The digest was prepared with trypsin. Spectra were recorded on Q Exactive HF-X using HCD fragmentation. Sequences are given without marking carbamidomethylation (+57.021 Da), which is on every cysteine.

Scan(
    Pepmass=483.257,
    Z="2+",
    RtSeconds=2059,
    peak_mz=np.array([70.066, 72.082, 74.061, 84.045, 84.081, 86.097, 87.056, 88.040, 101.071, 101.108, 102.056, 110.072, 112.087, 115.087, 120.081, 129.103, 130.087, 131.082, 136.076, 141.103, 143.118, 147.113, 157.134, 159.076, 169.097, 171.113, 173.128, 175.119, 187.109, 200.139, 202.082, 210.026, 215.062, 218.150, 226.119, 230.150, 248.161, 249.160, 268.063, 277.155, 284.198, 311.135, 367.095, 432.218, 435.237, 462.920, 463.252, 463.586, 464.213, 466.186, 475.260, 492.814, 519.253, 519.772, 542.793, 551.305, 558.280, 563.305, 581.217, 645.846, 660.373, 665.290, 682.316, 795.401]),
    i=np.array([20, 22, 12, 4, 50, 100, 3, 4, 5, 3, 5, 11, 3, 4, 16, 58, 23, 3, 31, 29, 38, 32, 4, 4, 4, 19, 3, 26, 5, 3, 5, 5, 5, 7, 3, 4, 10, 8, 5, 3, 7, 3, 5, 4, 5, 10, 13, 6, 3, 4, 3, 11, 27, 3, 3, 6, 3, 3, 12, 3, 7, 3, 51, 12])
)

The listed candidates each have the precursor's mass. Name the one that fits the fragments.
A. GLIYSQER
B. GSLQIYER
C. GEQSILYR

Choice A, GLIYSQER.

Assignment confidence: 0.98
Fragment assignments: E-H2O immonium = 84.045 | L/I immonium = 86.097 | Q immonium = 101.071 | E immonium = 102.056 | R-NH3 immonium = 112.087 | Y immonium = 136.076 | a2 = 143.118 | b2 = 171.113 | y1 = 175.119 | b3 = 284.198 | y3 = 432.218 | y4 = 519.253 | y5-NH3 = 665.290 | y5 = 682.316 | y6 = 795.401